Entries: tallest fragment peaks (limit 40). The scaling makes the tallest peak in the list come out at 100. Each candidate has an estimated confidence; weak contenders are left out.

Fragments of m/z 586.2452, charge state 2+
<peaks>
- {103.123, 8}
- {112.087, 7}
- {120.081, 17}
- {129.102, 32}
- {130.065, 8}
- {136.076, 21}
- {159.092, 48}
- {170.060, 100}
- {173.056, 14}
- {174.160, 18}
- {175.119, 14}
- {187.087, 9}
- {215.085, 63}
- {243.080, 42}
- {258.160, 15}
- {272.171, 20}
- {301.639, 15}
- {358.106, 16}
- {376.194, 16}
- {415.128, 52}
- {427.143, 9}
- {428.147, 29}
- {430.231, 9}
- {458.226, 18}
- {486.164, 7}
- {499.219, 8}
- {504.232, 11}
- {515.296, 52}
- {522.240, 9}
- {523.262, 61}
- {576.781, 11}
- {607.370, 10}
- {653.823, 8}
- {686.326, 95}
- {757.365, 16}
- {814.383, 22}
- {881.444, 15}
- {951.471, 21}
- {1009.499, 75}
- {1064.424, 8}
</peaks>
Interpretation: C[Pyro-carbamidomethyl]VDGAYFNSR (prob. 75%)
Observed mass: 1170.476 Da
Identified fragments: imm R-NH3 at 112.087 | imm F at 120.081 | imm Y at 136.076 | int. DG at 173.056 | y1 at 175.119 | a2 at 215.085 | b2 at 243.080 | b3 at 358.106 | y3 at 376.194 | b4 at 415.128 | b5 at 486.164 | y4 at 523.262 | y5 at 686.326 | y6 at 757.365 | y7 at 814.383

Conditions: Biological source: Xenopus laevis. The study characterises the protein composition of calvaria (frontoparietal) bone from metamorphic Xenopus laevis tadpoles, to compare variation between sister proteins produced by gene duplication. Bone matrix proteins were extracted sequentially with guanidine (E1) and then EDTA (E2) and analysed by shotgun proteomics. The sample: material: calvaria bone (frontoparietal); time: stage NF60 (metamorphic tadpole). Proteolysis was carried out with trypsin. The mass spectrometer was Q Exactive HF-X. The software merged each recognised isotope cluster into one peak at charge 1.